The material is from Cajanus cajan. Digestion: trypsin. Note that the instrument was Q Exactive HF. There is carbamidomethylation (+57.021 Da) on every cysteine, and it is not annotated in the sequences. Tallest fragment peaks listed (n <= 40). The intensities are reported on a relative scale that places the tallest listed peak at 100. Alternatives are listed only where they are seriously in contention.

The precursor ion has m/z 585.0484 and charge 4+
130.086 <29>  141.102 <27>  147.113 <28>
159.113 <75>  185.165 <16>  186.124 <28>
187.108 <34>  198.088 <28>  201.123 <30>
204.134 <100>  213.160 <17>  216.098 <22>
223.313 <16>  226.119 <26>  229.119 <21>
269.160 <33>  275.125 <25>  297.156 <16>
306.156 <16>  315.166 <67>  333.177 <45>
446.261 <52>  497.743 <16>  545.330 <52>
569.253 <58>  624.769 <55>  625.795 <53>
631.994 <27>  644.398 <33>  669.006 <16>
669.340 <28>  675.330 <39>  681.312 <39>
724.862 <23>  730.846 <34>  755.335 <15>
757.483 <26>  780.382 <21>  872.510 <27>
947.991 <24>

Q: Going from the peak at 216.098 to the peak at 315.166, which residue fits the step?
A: Between the peaks lies a gap of 99.068, matching valine (V), for which the residue mass is 99.068.

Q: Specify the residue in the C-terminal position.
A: The residue is lysine (K).

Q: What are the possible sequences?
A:
1) AGSVEPAHHHTFGHDLVVIEGK (99%)

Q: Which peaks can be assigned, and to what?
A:
204.134	y2
315.166	b4
545.330	y5
446.261	y4
333.177	y3
187.108	y2-NH3
644.398	y6
201.123	internal VE-CO
130.086	y1-NH3
147.113	y1
186.124	y2-H2O
198.088	b3-H2O
669.340	b19^3+i
631.994	y17^3
872.510	y8
757.483	y7
275.125	internal HH
216.098	b3
229.119	internal VE
213.160	internal LV
669.006	b19^3
306.156	internal PAH
297.156	b4-H2O
185.165	internal LV-CO

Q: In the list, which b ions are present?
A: b3, b4 and b19.

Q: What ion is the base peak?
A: m/z 204.134 corresponds to y2, i.e. the last 2 residues (GK), charge 1+.